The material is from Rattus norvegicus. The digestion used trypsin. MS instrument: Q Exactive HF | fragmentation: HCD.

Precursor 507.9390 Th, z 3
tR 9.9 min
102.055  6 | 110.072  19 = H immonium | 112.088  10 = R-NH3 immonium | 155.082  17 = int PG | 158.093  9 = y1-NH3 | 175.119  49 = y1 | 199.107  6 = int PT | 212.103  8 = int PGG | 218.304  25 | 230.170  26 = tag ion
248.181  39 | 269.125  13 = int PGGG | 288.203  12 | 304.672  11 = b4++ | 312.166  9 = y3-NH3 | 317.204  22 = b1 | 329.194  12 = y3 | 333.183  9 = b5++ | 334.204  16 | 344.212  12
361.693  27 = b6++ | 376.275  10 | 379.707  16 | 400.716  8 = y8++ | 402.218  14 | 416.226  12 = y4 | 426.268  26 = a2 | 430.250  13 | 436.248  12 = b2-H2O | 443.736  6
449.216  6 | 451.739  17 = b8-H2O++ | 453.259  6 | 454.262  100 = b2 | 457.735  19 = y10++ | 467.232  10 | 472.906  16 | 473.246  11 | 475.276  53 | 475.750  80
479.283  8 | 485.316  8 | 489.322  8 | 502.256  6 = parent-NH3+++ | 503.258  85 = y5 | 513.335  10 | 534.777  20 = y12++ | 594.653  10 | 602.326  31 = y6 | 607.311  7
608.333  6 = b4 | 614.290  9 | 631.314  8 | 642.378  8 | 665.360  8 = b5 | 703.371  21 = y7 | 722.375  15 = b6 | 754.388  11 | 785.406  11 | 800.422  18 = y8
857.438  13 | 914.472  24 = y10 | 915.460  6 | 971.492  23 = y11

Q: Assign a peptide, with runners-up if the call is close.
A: (tmt)-SHPGGGPTVSSPGR (prob. 99%)

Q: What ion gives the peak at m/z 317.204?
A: Assignment for m/z 317.204: b1, i.e. the first residue (S), charge 1+.

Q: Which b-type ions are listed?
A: b1, b2, b4, b5 and b6.

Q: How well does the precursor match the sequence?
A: Calculated m/z: 507.9372; error: +3.5 ppm.

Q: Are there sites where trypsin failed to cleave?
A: No site was missed.